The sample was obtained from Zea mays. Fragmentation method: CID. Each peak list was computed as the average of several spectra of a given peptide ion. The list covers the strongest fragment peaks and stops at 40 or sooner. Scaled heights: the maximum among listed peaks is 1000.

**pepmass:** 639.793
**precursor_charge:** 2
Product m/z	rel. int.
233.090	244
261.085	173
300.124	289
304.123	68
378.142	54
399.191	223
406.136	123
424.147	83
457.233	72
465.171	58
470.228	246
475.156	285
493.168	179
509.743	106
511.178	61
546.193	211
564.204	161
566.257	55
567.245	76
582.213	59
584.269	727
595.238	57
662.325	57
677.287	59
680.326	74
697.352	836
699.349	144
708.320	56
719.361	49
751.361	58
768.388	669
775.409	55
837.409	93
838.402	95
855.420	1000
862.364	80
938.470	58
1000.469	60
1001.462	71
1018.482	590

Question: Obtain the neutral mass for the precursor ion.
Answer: The value is 1277.571 Da, the product of (m/z − 1.00728) and 2.

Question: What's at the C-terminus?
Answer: It is histidine (H).

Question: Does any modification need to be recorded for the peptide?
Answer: No reportable modification.

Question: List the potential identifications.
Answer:
1. EMYSALNAVSGH (confident, 99%)

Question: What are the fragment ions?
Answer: 233.090: a2, 261.085: b2, 300.124: y3, 399.191: y4, 406.136: b3-H2O, 424.147: b3, 470.228: y5, 493.168: b4-H2O, 509.743: y10++, 511.178: b4, 564.204: b5-H2O, 566.257: y6-H2O, 567.245: y6-NH3, 582.213: b5, 584.269: y6, 677.287: b6-H2O, 680.326: y7-NH3, 697.352: y7, 751.361: y8-NH3, 768.388: y8, 837.409: y9-H2O, 838.402: y9-H2O iso1, 855.420: y9, 862.364: b8-H2O, 1000.469: y10-H2O, 1001.462: y10-H2O iso1, 1018.482: y10

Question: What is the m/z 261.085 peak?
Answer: Ion b2 is the peak at m/z 261.085: the first 2 residues (EM), charge 1+.

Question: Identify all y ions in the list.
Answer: y3, y4, y5, y6, y7, y8, y9 and y10.